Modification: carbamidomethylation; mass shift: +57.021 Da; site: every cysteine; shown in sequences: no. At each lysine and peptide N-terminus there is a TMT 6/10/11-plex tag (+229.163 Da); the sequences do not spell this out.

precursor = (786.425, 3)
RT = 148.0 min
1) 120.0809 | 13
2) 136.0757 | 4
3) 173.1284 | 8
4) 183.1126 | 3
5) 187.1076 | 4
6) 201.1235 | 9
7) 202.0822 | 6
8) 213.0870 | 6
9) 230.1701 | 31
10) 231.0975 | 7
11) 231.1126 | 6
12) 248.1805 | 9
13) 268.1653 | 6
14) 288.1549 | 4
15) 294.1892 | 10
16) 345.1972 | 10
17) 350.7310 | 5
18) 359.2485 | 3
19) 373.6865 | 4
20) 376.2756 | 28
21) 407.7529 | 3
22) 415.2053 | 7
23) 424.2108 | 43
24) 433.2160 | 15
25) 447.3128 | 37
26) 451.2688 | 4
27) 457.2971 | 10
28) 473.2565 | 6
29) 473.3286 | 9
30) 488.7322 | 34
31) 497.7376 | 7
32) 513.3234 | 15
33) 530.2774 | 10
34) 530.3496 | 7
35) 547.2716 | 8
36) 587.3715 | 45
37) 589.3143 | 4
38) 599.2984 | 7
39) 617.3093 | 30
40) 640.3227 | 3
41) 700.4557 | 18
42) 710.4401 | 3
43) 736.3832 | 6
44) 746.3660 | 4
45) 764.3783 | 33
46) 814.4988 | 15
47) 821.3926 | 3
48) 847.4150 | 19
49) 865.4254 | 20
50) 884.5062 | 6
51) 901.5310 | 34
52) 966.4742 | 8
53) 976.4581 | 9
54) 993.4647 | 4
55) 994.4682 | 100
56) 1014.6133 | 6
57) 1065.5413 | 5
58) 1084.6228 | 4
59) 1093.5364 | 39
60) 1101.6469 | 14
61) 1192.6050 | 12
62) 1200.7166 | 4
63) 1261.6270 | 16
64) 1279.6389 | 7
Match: DQGSFTEVVSISNLGM[Oxidation]AK, good
Elemental formula: C96[13C]8H171N23[15N]2O34S
Calculated mass: 2356.2350 Da
Backbone bonds with an ion: 12 of 17
Source protein: Cation-independent mannose-6-phosphate receptor (IGF2R, P11717)
Location: 837-854
Neutral mass: 2356.253 Da
Residues whose order the peaks leave open: I11-M16
Matched peaks: 376.28 = y1; 447.31 = y2; 345.20 = b1; 473.26 = b2; 530.28 = b3; 617.31 = b4; 764.38 = b5; 865.43 = b6; 994.47 = b7; 1093.54 = b8; 1192.61 = b9; 1279.64 = b10; 359.25 = y1-NH3; 530.35 = y3-CH4SO; 587.37 = y4-CH4SO; 700.46 = y5-CH4SO; 814.50 = y6-CH4SO; 901.53 = y7-CH4SO; 1014.61 = y8-CH4SO; 1101.65 = y9-CH4SO; 1200.72 = y10-CH4SO; 599.30 = b4-H2O; 746.37 = b5-H2O; 847.42 = b6-H2O; 976.46 = b7-H2O; 1261.63 = b10-H2O; 589.31 = a4; 736.38 = a5; 966.47 = a7; 1065.54 = a8; 173.13 = int SI-CO; 183.11 = int SI-H2O; 187.11 = int VS; 201.12 = int SI; 202.08 = int SN; 213.09 = int TE-H2O; 231.10 = int TE; 288.15 = int SIS; 120.08 = F immonium; 230.17 = cleaved tag

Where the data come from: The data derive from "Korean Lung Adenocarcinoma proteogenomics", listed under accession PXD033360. Source species: Homo sapiens. Experimental condition: material: lung tissue; clinical group: never-smoker lung adenocarcinoma without EGFR or ALK alteration; extract: tryptic peptides, high-pH reversed-phase fraction, global proteome; fraction: 4. The enzyme used for digestion was trypsin. These are HCD spectra acquired on Q Exactive.